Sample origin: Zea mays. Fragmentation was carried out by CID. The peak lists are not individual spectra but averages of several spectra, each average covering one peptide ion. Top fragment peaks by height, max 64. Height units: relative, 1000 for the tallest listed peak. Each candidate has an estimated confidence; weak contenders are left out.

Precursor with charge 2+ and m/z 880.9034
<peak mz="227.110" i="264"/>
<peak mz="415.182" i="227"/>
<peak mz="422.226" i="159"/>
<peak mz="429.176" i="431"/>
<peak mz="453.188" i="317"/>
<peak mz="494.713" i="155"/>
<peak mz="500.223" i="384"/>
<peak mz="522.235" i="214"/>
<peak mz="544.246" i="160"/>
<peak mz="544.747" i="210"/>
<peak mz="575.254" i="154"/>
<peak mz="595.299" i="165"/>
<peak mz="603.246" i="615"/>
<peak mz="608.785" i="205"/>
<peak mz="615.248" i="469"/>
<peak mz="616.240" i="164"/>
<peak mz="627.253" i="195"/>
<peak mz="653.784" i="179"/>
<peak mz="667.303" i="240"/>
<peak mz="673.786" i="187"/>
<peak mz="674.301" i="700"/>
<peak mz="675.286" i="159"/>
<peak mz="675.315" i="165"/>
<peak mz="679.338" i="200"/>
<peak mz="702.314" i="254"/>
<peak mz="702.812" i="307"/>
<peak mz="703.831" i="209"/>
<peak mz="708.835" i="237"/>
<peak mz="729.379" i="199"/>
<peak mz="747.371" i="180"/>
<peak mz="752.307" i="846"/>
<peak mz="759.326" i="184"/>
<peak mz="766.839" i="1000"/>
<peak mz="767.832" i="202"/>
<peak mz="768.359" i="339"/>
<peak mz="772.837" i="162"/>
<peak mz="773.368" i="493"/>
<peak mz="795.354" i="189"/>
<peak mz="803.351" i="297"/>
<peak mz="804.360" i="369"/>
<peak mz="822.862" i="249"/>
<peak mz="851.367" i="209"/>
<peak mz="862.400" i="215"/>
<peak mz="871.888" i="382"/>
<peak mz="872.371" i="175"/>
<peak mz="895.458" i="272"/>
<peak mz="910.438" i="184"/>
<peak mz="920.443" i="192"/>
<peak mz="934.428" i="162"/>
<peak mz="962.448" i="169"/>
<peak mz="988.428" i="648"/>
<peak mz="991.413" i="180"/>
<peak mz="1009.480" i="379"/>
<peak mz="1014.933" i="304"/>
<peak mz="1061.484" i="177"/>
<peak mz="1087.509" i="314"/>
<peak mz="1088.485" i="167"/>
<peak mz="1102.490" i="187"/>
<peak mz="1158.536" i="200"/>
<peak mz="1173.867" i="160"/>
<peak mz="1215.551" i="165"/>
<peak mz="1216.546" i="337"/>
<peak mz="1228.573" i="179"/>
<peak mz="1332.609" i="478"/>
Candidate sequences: {"DIWMGAVHVHDAAMAH": "99%"}
Modified residues: none
Chemical formula: C77H113N23O21S2
Calculated mass: 1759.7923 Da
Share of listed intensity explained: 60%
Order not fixed by the main ion series: D1-I2
Fragment matches:
<peak mz="227.110" i="264"/> "y_2"
<peak mz="415.182" i="227"/> "b_3"
<peak mz="422.226" i="159"/> "none"
<peak mz="429.176" i="431"/> "y_4"
<peak mz="453.188" i="317"/> "none"
<peak mz="494.713" i="155"/> "y_9 2+"
<peak mz="500.223" i="384"/> "y_5"
<peak mz="522.235" i="214"/> "none"
<peak mz="544.246" i="160"/> "y_10 2+"
<peak mz="544.747" i="210"/> "y_10 2+ 13C"
<peak mz="575.254" i="154"/> "a_5"
<peak mz="595.299" i="165"/> "none"
<peak mz="603.246" i="615"/> "b_5"
<peak mz="608.785" i="205"/> "none"
<peak mz="615.248" i="469"/> "y_6"
<peak mz="616.240" i="164"/> "none"
<peak mz="627.253" i="195"/> "none"
<peak mz="653.784" i="179"/> "none"
<peak mz="667.303" i="240"/> "none"
<peak mz="673.786" i="187"/> "y_13 2+"
<peak mz="674.301" i="700"/> "b_6"
<peak mz="675.286" i="159"/> "none"
<peak mz="675.315" i="165"/> "b_6 13C"
<peak mz="679.338" i="200"/> "none"
<peak mz="702.314" i="254"/> "b_13 2+"
<peak mz="702.812" i="307"/> "b_13 2+ 13C"
<peak mz="703.831" i="209"/> "none"
<peak mz="708.835" i="237"/> "none"
<peak mz="729.379" i="199"/> "none"
<peak mz="747.371" i="180"/> "none"
<peak mz="752.307" i="846"/> "y_7"
<peak mz="759.326" i="184"/> "none"
<peak mz="766.839" i="1000"/> "y_14 2+"
<peak mz="767.832" i="202"/> "b_14 2+"
<peak mz="768.359" i="339"/> "none"
<peak mz="772.837" i="162"/> "none"
<peak mz="773.368" i="493"/> "b_7"
<peak mz="795.354" i="189"/> "none"
<peak mz="803.351" i="297"/> "b_15 2+"
<peak mz="804.360" i="369"/> "none"
<peak mz="822.862" i="249"/> "none"
<peak mz="851.367" i="209"/> "y_8"
<peak mz="862.400" i="215"/> "none"
<peak mz="871.888" i="382"/> "precursor-H2O 2+"
<peak mz="872.371" i="175"/> "precursor-NH3 2+"
<peak mz="895.458" i="272"/> "none"
<peak mz="910.438" i="184"/> "b_8"
<peak mz="920.443" i="192"/> "none"
<peak mz="934.428" i="162"/> "none"
<peak mz="962.448" i="169"/> "none"
<peak mz="988.428" i="648"/> "y_9"
<peak mz="991.413" i="180"/> "none"
<peak mz="1009.480" i="379"/> "b_9"
<peak mz="1014.933" i="304"/> "none"
<peak mz="1061.484" i="177"/> "none"
<peak mz="1087.509" i="314"/> "y_10"
<peak mz="1088.485" i="167"/> "none"
<peak mz="1102.490" i="187"/> "none"
<peak mz="1158.536" i="200"/> "y_11"
<peak mz="1173.867" i="160"/> "none"
<peak mz="1215.551" i="165"/> "y_12"
<peak mz="1216.546" i="337"/> "none"
<peak mz="1228.573" i="179"/> "none"
<peak mz="1332.609" i="478"/> "b_12"